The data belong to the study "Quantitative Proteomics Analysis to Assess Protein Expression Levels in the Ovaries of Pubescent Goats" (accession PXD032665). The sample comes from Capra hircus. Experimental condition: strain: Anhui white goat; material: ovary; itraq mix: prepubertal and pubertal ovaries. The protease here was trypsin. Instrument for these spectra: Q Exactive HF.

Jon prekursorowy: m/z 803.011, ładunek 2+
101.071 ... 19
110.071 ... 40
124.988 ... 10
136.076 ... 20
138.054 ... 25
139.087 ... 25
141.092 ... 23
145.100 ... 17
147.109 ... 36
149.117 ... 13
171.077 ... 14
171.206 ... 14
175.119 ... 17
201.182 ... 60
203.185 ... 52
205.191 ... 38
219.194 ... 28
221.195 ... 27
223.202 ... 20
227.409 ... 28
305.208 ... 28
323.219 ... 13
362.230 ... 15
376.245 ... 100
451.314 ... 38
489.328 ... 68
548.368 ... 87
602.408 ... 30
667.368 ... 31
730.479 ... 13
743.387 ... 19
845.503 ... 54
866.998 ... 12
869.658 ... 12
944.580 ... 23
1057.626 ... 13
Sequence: (itraq8)-ALLQDVLPK(itraq8), firm
Mods: an iTRAQ 8-plex tag on the N-terminus and an iTRAQ 8-plex tag on K9; Chemical formula: C60[13C]14H129N17[15N]2O19; Share of listed intensity explained: 42%; Precursor neutral mass: 1604.007 Da
Peak annotations:
101.071 ... 19 imm. Q
110.071 ... 40 unassigned
124.988 ... 10 unassigned
136.076 ... 20 unassigned
138.054 ... 25 unassigned
139.087 ... 25 unassigned
141.092 ... 23 unassigned
145.100 ... 17 unassigned
147.109 ... 36 unassigned
149.117 ... 13 unassigned
171.077 ... 14 unassigned
171.206 ... 14 unassigned
175.119 ... 17 unassigned
201.182 ... 60 unassigned
203.185 ... 52 unassigned
205.191 ... 38 unassigned
219.194 ... 28 unassigned
221.195 ... 27 unassigned
223.202 ... 20 unassigned
227.409 ... 28 unassigned
305.208 ... 28 whole tag
323.219 ... 13 unassigned
362.230 ... 15 unassigned
376.245 ... 100 b1
451.314 ... 38 y1
489.328 ... 68 b2
548.368 ... 87 y2
602.408 ... 30 b3
667.368 ... 31 unassigned
730.479 ... 13 b4
743.387 ... 19 unassigned
845.503 ... 54 b5
866.998 ... 12 unassigned
869.658 ... 12 unassigned
944.580 ... 23 b6
1057.626 ... 13 unassigned